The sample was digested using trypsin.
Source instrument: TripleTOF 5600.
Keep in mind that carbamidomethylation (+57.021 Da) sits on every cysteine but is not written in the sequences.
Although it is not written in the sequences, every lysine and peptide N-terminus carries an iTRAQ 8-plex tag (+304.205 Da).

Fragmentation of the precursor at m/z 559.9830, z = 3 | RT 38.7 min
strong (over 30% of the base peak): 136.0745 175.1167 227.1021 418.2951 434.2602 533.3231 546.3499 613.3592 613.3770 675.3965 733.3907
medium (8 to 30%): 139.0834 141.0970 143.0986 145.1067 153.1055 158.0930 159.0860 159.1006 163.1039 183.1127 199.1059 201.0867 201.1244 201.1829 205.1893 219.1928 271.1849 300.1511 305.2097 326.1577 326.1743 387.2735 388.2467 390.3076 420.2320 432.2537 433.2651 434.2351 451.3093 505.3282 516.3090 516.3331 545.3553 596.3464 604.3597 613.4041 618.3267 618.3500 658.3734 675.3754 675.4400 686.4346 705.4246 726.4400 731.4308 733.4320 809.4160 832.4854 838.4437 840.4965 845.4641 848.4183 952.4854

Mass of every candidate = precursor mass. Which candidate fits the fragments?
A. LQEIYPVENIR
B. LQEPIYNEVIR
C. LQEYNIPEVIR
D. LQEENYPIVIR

C (LQEYNIPEVIR). Matched ions (b and y): 4 for A, 6 for B, 10 for C and 5 for D.

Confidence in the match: 0.99
Peak annotations: {"y(1)": 175.1167, "y(3)": 387.2735, "y(4)": 516.3090, "y(5)": 613.3592, "y(6)": 726.4400, "y(7)": 840.4965, "b(1)": 418.2951, "b(2)": 546.3499, "b(3)": 675.3965, "b(4)": 838.4437, "b(5)": 952.4854, "y(1)-NH3": 158.0930, "y(5)-NH3": 596.3464, "b(3)-NH3": 658.3734, "a(1)": 390.3076, "imm Y": 136.0745, "tag ion": 305.2097}